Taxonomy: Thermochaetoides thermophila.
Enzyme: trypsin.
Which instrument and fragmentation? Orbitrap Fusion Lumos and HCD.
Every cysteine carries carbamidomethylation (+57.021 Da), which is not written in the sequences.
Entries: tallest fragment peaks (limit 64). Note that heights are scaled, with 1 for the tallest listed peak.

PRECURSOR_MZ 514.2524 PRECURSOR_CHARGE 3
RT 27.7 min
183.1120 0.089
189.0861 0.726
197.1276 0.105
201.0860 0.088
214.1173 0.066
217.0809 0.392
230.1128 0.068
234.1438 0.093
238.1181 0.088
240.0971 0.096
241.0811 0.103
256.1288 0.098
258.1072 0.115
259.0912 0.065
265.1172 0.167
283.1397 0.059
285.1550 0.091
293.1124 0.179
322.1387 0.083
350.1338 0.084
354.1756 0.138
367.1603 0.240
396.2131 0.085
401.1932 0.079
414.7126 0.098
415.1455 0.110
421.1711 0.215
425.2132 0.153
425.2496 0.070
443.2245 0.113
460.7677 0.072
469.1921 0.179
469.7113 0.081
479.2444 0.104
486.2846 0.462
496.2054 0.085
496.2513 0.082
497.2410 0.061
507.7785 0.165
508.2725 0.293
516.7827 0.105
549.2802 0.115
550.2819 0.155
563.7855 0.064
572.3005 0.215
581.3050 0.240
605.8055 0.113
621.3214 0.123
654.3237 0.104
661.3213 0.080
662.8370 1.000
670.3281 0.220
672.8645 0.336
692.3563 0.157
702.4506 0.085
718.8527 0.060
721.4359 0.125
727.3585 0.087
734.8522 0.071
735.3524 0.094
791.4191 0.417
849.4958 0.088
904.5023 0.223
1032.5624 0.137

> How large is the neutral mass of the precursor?
1539.735 Da, found by subtracting 1.00728 from the m/z and multiplying the difference by 3.

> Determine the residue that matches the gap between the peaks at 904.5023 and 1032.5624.
The separation is 128.0601, consistent with glutamine (Q) at residue mass 128.0586.

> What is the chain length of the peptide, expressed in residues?
Peptide length = 12 residues.

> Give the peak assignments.
189.0861 a2
217.0809 b2
230.1128 int(EQ-CO)
240.0971 int(EQ-H2O)
258.1072 int(EQ)
265.1172 int(EY-CO)
293.1124 int(EY)
396.2131 y6^2
421.1711 int(YEQ)
507.7785 y8-H2O^2
508.2725 y8-NH3^2
516.7827 y8^2
549.2802 y4
572.3005 y9-H2O^2
581.3050 y9^2
654.3237 y10-NH3^2
662.8370 y10^2
727.3585 y11^2
791.4191 y6
904.5023 y7
1032.5624 y8

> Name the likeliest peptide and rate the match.
#1 SEYEQIKNCTLR: high, 99%

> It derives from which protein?
Glutamate synthase [NADH] (CTHT_0008270, G0S005, Chaetomium thermophilum), residues 900 to 911.

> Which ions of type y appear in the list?
y4, y6, y7, y8, y9, y10 and y11.

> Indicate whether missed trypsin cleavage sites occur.
1 left uncut: after K7.

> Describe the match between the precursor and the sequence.
The m/z should be 514.2523 in theory, so the error is +0.1 ppm.